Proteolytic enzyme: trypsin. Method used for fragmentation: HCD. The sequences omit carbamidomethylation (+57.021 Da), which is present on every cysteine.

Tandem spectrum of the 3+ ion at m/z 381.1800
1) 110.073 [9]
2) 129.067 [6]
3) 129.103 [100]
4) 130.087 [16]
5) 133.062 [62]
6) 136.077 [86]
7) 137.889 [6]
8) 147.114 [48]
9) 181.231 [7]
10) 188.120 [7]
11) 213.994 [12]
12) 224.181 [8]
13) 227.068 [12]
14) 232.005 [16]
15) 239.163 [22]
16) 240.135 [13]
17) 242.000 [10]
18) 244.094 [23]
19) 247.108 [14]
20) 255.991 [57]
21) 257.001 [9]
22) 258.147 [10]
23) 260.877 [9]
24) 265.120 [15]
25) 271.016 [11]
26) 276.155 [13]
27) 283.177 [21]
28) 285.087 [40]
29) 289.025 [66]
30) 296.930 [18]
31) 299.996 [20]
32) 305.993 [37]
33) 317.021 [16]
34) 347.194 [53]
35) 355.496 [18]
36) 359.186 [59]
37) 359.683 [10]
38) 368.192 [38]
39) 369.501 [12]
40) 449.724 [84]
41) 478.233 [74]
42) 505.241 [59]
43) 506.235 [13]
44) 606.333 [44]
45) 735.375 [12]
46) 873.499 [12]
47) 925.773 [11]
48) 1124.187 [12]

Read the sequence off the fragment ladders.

The precursor sits at m/z 381.1800 with charge 3+, so the neutral mass is 1140.518 Da.

y ladder from the C-terminus, baseline water + proton = 19.018:
y1 147.114: +128.096 = K
y2 276.155: +129.041 = E
y3 347.194: +71.039 = A
y4 478.233: +131.039 = M
y5 606.333: +128.100 = K
y6 735.375: +129.042 = E
Spacing between the final y ion and MH+: 406.15 = unidentified residues

The steps fix [406.15 Da]EKMAEK, where a mass stands for residues that they leave open.

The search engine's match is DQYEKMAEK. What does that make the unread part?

406.15: DQY, 406.149 by calculation
The whole peptide comes to 1140.512 Da, against 1140.518 measured.

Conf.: high, 99%
What each peak is: 129.103 is y1-H2O, 136.077 is immonium Y, 449.724 is y7 2+, 478.233 is y4, 505.241 is y8-NH3 2+, 359.186 is y6-H2O 2+, 347.194 is y3, 147.114 is y1, 606.333 is y5, 368.192 is y6 2+, 244.094 is b2, 130.087 is y1-NH3, 276.155 is y2, 227.068 is b2-NH3, 735.375 is y6, 258.147 is y2-H2O, 359.683 is y6-NH3 2+